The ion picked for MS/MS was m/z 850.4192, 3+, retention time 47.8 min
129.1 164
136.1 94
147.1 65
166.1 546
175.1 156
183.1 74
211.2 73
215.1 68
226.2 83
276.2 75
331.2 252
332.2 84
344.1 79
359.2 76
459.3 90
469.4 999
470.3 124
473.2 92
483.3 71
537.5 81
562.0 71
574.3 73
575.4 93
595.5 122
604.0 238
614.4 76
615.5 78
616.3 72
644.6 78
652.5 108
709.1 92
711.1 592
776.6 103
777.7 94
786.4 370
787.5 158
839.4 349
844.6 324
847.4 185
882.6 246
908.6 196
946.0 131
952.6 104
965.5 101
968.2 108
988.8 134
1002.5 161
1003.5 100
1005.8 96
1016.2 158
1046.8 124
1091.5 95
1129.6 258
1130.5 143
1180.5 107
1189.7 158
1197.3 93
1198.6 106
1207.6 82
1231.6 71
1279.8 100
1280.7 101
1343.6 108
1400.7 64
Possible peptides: {"SNTRDVIPMDTLGPDGYATVDRR": "99%"}
Modifications: none
Precursor error: +0.7 ppm
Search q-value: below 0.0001
Taxon: Mus musculus
Observed mass: 2548.236 Da
Order not fixed by the main ion series: N2-R4, V6-I7, P8-D10, T11-L12, P14-D15, G16-Y17, T19-D21
Explained peaks: 175.1 -> y1, 331.2 -> y2, 166.1 -> y2^2, 359.2 -> y6^2, 469.4 -> y8^2, 575.4 -> y10^2, 604.0 -> y11^2, 711.1 -> y13^2, 882.6 -> y16^2, 988.8 -> y18^2, 1231.6 -> y22^2, 459.3 -> b4, 574.3 -> b5, 786.4 -> b7, 1129.6 -> b10, 1343.6 -> b12, 1400.7 -> b13, 952.6 -> b18^2, 844.6 -> parent-H2O^3, 136.1 -> imm(Y), 787.5 -> b7 iso1, 1130.5 -> b10 iso1

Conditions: Sample from Mus musculus. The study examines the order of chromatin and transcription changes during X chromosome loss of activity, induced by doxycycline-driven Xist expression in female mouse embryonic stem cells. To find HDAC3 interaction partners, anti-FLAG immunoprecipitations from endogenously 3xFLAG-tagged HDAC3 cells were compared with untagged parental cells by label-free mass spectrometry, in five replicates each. Nuclear extracts, anti-FLAG M2 magnetic bead IP, on-bead trypsin/LysC digestion, C18 StageTip desalting; nano-LC on 50 cm C18 column, 100 min gradient, Orbitrap Fusion with HCD fragmentation and ion trap MS2; label-free quantification. Enzymatic digestion was performed using trypsin. Recorded with HCD fragmentation (instrument: Orbitrap Fusion). Fragment m/z values are accurate only to about 0.5.